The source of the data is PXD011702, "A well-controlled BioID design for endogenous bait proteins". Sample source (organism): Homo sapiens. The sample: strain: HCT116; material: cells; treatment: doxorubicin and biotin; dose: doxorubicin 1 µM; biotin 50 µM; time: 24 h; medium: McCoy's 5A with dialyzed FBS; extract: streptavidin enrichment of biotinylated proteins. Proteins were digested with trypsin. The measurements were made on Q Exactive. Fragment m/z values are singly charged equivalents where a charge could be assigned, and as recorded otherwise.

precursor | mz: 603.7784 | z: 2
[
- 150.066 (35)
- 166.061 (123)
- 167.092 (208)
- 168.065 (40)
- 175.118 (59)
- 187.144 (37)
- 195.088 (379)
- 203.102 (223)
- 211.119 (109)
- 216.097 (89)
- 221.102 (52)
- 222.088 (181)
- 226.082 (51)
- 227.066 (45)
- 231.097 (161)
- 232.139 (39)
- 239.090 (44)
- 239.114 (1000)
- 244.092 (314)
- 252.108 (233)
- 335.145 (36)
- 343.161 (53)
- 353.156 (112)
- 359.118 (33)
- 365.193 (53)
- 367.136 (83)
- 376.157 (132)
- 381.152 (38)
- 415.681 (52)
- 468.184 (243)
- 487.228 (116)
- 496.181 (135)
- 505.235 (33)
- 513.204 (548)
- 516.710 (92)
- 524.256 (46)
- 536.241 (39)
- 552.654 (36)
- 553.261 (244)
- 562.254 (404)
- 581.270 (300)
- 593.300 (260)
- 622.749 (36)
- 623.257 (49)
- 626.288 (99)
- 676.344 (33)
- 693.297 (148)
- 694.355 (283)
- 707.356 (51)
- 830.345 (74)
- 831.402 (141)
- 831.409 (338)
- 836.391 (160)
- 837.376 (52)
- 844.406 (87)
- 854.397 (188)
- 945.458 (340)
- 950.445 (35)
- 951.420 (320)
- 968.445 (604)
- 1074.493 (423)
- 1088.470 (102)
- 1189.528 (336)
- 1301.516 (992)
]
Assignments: 513.204 = y4 | 626.288 = y5 +I | 854.397 = y7 +DI | 968.445 = y8 +N | 553.261 = y9^2 +H | 239.114 = b2 +TH | 353.156 = b3 +N | 468.184 = b4 +D | 581.270 = b5 +I | 694.355 = b6 +I | 831.409 = b7 +H | 945.458 = b8 +N | 1074.493 = b9 +E | 244.092 = y2-H2O | 359.118 = y3-NH3 | 496.181 = y4-NH3 | 836.391 = y7-H2O | 837.376 = y7-NH3 | 951.420 = y8-NH3 | 1088.470 = y9-NH3 | 221.102 = b2-H2O | 335.145 = b3-H2O | 676.344 = b6-H2O | 211.119 = a2 | 252.108 = internal HN | 343.161 = internal NDI | 365.193 = internal IHN | 367.136 = internal HND | 381.152 = internal HNE
Match: THNDIIHNEN (99%)
Modifications: none
Calculated monoisotopic mass: 1205.5425 Da
Explained intensity: 57%
Bond coverage: 9 of 9
Source protein: Ezrin (EZR, P15311)
Location: 548-557
Termini: one end was not made by the enzyme
Order taken from the database: none